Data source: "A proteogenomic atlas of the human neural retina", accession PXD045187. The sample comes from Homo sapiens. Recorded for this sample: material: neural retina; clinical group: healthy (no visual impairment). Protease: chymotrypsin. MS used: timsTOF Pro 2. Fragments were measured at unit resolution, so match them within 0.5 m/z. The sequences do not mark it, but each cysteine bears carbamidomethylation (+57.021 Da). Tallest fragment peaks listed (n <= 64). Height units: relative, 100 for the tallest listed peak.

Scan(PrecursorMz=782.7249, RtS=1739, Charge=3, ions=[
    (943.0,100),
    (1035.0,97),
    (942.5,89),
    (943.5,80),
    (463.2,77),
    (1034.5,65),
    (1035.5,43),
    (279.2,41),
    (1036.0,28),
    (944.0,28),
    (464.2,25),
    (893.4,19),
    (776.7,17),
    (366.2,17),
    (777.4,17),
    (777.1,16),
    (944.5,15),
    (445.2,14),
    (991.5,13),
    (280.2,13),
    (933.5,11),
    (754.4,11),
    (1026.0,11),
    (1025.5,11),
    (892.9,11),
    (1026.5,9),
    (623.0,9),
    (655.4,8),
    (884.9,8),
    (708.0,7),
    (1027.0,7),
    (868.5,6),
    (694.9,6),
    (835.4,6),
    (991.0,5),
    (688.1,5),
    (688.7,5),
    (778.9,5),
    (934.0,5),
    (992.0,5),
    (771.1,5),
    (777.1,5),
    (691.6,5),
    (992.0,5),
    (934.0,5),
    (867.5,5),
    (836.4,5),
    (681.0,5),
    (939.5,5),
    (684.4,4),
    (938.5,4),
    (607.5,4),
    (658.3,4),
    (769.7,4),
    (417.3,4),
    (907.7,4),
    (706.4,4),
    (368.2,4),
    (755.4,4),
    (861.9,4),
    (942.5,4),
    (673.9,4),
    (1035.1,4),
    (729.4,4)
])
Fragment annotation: 279.2 is y2 | 366.2 is y3 | 463.2 is y4 | 1034.5 is y10 | 655.4 is b6 | 754.4 is b7 | 867.5 is b8 | 938.5 is b9 | 835.4 is b16++ | 892.9 is b17++ | 943.0 is b18++ | 991.5 is b19++ | 1035.0 is b20++ | 445.2 is y4-H2O | 933.5 is b18-H2O++ | 1025.5 is b20-H2O++ | 776.7 is prec-H2O+++ | 464.2 is y4 M+1 | 755.4 is b7 M+1
Proposed sequence: SKDPNIVIAKMDATANDVPSPY (prob. 0.90)
Mods: none; Chemical formula: C102H164N26O35S; Monoisotopic mass: 2345.1573 Da; Explained intensity: 50%; Backbone bonds with an ion: 10 of 21; Protein match: Protein disulfide-isomerase A3 (PDIA3, P30101); Location: 424-445; Organism: Homo sapiens; Measured neutral mass: 2345.153 Da